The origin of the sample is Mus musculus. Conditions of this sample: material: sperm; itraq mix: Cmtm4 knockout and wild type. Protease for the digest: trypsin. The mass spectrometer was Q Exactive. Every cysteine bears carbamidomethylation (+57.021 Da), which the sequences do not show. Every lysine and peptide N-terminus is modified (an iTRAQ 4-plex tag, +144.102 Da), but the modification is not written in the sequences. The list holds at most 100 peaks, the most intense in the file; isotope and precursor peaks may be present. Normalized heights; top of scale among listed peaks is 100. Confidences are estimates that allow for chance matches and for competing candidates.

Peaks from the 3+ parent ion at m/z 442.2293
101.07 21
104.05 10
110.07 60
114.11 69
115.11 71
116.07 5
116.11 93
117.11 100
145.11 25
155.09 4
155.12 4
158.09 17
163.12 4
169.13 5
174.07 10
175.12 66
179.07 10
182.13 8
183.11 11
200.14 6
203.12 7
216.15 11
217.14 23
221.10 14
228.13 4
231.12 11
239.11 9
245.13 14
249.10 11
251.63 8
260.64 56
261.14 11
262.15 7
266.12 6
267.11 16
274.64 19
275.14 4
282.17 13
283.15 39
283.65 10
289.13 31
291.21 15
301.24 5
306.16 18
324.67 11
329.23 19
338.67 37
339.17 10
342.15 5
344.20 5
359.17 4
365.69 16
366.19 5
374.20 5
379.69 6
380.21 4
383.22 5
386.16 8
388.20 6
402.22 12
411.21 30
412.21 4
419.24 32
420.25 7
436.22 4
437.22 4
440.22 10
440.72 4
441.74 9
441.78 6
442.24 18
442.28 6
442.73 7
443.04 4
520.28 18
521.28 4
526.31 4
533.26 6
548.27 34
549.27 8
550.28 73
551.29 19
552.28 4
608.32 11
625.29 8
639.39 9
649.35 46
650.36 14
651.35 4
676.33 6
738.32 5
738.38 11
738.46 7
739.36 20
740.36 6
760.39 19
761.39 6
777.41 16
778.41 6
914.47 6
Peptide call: HEHQVMLMR (99%)
PTMs: only the fixed ones; Molecular formula: C53[13C]3H93N18[15N]O14S2; Precursor error: -0.1 ppm; Backbone bonds with an ion: 8 of 8; Protein's organism: Mus musculus; Measured neutral mass: 1323.666 Da; Order not shown by the fragments: none
Peak identities:
101.07 → immonium Q
104.05 → immonium M
110.07 → immonium H
114.11 → tag reporter
115.11 → tag reporter
116.11 → tag reporter
117.11 → tag reporter
145.11 → intact tag
158.09 → y1-NH3
175.12 → y1
200.14 → int QV-CO
203.12 → int VM-CO
217.14 → int ML-CO
228.13 → int QV
231.12 → int VM
239.11 → int EH-CO
245.13 → int ML
249.10 → int EH-H2O
266.12 → int HQ
267.11 → int EH
274.64 → b3++
275.14 → b3++ isotope
282.17 → b1
289.13 → y2-NH3
306.16 → y2
338.67 → b4++
339.17 → b4++ isotope
344.20 → int VML
359.17 → int QVM
379.69 → b5-NH3++
383.22 → a2
388.20 → b5++
402.22 → y3-NH3
411.21 → b2
412.21 → b2 isotope
419.24 → y3
420.25 → y3 isotope
520.28 → a3
521.28 → a3 isotope
533.26 → y4-NH3
548.27 → b3
549.27 → b3 isotope
550.28 → y4
551.29 → y4 isotope
649.35 → y5
650.36 → y5 isotope
676.33 → b4
760.39 → y6-NH3
761.39 → y6-NH3 isotope
777.41 → y6
778.41 → y6 isotope
914.47 → y7